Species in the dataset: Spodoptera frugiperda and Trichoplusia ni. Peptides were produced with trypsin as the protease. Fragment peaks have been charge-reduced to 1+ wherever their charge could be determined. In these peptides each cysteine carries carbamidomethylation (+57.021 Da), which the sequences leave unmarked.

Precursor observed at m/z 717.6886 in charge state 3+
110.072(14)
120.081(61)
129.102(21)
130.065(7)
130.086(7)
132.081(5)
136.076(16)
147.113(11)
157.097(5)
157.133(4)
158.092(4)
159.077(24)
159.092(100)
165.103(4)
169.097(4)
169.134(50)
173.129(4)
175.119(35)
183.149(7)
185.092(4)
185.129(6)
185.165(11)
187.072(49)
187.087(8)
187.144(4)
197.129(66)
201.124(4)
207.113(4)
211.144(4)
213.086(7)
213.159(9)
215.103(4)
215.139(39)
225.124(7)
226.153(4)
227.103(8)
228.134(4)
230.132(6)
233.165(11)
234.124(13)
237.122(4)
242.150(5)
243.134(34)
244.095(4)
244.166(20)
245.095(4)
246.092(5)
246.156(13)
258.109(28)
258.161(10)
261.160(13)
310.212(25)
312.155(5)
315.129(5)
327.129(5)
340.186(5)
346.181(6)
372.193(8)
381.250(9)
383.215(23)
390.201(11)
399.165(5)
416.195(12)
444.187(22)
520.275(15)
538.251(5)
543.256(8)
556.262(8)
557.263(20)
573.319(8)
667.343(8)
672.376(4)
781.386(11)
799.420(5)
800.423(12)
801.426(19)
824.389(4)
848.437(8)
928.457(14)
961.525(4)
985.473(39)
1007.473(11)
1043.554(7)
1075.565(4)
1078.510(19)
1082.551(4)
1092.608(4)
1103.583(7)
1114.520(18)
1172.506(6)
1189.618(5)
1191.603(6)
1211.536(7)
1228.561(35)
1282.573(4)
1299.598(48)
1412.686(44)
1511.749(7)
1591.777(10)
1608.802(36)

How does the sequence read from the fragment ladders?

In neutral form, the 3+ precursor at m/z 717.6886 has a mass of 2150.044 Da.

The y-ion series, read from the C-terminus, with a start of 19.018 (water plus a proton):
y1 175.119: +156.101 = R
y2 246.156: +71.037 = A
y3 383.215: +137.059 = H
y4 520.275: +137.060 = H
y5 667.343: +147.068 = F
y6 781.386: +114.043 = N
y7 928.457: +147.071 = F
y8 985.473: +57.016 = G
y9 1114.520: +129.047 = E
y10 1228.561: +114.041 = N
y11 1299.598: +71.037 = A
y12 1412.686: +113.088 = L/I
y13 1511.749: +99.063 = V
y14 1608.802: +97.053 = P
Subtracting the last y ion from MH+: 542.25 = a gap, not read here

Stepping through the b ions from the N-terminus, beginning from a proton (1.007):
b(n) 187.072: +186.065 = perhaps W, or A + D, or E + G (order unknown)
b(n) 258.109: +71.037 = A
b(n) 444.187: +186.078 = W
b(n) 543.256: +99.069 = V

These singly charged ions give only part of the sequence: {186.065}AWVPVLANEGFNFHHAR. Leu and Ile weigh the same, so both are written L.

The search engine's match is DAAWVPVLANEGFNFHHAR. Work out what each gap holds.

The gap of 186.065 is DA, calculated 186.064.
The whole peptide comes to 2150.045 Da, against 2150.044 measured.

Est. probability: 99%
Peak labels:
175.119 y1 +R
246.156 y2 +A
383.215 y3 +H
520.275 y4 +H
667.343 y5 +F
781.386 y6 +N
928.457 y7 +F
985.473 y8 +G
1114.520 y9 +E
1228.561 y10 +N
1299.598 y11 +A
1412.686 y12 +L
1511.749 y13 +V
1608.802 y14 +P
187.072 b2 +DA
258.109 b3 +A
444.187 b4 +W
543.256 b5 +V
158.092 y1-NH3
1211.536 y10-NH3
1282.573 y11-NH3
1591.777 y14-NH3
159.077 a2
416.195 a4
157.133 int(LA-CO)
169.134 int(VP-CO)
185.129 int(LA)
185.165 int(VL-CO)
197.129 int(VP)
213.159 int(VL)
244.095 int(NE)
310.212 int(PVL)
315.129 int(ANE)
381.250 int(PVLA)
110.072 H immonium
120.081 F immonium
159.092 W immonium